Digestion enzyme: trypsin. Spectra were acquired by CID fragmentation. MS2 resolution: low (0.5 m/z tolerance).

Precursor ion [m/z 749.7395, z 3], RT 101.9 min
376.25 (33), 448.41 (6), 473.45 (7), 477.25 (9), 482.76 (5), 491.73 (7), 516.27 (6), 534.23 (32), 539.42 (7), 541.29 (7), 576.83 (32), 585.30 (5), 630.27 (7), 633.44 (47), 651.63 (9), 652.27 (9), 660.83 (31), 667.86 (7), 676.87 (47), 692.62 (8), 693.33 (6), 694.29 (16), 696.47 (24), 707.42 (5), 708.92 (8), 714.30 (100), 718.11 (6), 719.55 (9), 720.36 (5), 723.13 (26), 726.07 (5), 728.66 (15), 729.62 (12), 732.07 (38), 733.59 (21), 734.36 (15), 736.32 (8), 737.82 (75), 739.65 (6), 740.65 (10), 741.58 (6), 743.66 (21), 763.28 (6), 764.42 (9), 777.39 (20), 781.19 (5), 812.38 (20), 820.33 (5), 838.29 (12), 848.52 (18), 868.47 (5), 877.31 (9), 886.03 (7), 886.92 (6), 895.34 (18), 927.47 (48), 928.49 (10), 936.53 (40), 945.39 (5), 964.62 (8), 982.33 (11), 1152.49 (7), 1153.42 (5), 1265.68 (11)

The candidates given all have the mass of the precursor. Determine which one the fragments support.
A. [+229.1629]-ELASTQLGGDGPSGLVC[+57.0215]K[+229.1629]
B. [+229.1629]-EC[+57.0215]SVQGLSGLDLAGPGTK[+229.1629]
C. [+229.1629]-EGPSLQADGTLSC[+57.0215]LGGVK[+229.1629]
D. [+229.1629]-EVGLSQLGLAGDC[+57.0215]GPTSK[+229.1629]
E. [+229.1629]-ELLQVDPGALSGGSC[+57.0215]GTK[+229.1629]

It's E: [+229.1629]-ELLQVDPGALSGGSC[+57.0215]GTK[+229.1629]. Matches among the b and y ions: 3 for A, 5 for B, 3 for C, 4 for D and 18 for E.

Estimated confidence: very high
Peak labels:
ion	m/z
b(6)	927.47
b(11)(2+)	676.87
b(10)(2+)	633.44
b(17)(2+)	936.53
y(1)	376.25
b(9)(2+)	576.83
y(3)	534.23
y(12)(2+)	660.83
p-18(3+)	743.66
b(14)(2+)	777.39
b(5)	812.38
y(7)	895.34
b(15)-18(2+)	848.52
y(4)	694.29
y(6)	838.29
b(10)	1265.68
y(8)	982.33
b(6)+i	928.49
y(2)	477.25
y(12)-17(2+) or y(12)-18(2+)	652.27
b(9)	1152.49
b(11)-18(2+)	667.86
b(16)(2+)	886.03
y(8)(2+)	491.73
y(3)-18	516.27
y(5)-18	763.28
y(17)(2+)	945.39
y(6)-18	820.33
b(9)+i	1153.42
b(3)	585.30
y(5)	781.19